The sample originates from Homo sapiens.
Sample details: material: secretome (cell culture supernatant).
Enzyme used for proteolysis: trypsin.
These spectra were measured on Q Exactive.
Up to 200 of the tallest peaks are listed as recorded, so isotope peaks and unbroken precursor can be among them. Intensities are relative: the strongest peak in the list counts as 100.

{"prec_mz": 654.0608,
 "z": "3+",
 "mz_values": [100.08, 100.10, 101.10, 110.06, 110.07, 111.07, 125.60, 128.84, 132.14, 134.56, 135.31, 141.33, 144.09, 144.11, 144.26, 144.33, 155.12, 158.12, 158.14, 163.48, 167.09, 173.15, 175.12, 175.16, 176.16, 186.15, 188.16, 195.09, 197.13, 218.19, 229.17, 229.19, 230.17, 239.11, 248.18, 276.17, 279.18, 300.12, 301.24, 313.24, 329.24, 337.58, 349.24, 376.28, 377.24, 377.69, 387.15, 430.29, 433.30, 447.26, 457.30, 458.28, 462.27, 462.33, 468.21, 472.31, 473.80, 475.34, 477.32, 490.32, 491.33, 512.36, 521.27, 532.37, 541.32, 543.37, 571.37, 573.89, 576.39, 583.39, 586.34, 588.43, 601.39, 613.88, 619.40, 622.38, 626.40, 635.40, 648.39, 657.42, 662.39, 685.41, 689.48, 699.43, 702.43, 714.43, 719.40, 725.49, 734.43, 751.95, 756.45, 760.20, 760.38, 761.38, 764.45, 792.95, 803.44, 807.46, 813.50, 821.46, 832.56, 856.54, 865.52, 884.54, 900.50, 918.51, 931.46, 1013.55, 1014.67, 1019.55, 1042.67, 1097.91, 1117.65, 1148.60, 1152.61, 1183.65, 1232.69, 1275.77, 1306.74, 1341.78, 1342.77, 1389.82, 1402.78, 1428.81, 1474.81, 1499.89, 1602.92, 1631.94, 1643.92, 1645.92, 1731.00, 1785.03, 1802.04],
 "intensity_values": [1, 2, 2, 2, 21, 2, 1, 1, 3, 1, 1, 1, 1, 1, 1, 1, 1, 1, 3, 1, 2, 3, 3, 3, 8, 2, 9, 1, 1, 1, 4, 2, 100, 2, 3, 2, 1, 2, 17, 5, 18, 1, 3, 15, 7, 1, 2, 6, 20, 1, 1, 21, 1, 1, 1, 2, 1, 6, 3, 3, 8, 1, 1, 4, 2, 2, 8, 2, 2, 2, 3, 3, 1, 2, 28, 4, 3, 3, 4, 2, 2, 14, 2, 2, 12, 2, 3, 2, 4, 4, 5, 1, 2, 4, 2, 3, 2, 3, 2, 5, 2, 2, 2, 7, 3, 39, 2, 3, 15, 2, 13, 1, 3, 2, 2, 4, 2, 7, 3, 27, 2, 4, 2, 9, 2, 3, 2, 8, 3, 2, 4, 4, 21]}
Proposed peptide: [TMT6plex]-VELNK[TMT6plex]PSDSVGK[TMT6plex]
Probability: 99%
Runners-up: none close
PTMs: a TMT 6/10/11-plex tag on the N-terminus, a TMT 6/10/11-plex tag on K5 and a TMT 6/10/11-plex tag on K12; Theoretical neutral mass: 1959.1609 Da; Intensity explained: 60%; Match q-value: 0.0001; Protein: Egl nine homolog 1 (EGLN1, Q9GZT9); Observed mass: 1959.161 Da; Order taken from the database: none
Identified fragments:
230.17,cleaved tag
300.12,int PSD
301.24,a1+
329.24,b1+
376.28,y1+
387.15,int PSDS
430.29,a2+
433.30,y2+
458.28,b2+
472.31,int NK[TMT6plex]
532.37,y3+
543.37,a3+
571.37,b3+
601.39,y4-H2O+
613.88,b7++
619.40,y4+
648.39,precursor-NH3+++
657.42,a4+
662.39,b8-H2O++
685.41,b4+
714.43,int ELNK[TMT6plex]
734.43,y5+
751.95,y10++
764.45,b10++
792.95,b11++
807.46,y11-H2O++
821.46,y6+
900.50,y7-H2O+
918.51,y7+
1014.67,a5+
1042.67,b5+
1275.77,y8+
1341.78,b8+
1389.82,y9+
1428.81,b9+
1631.94,y11+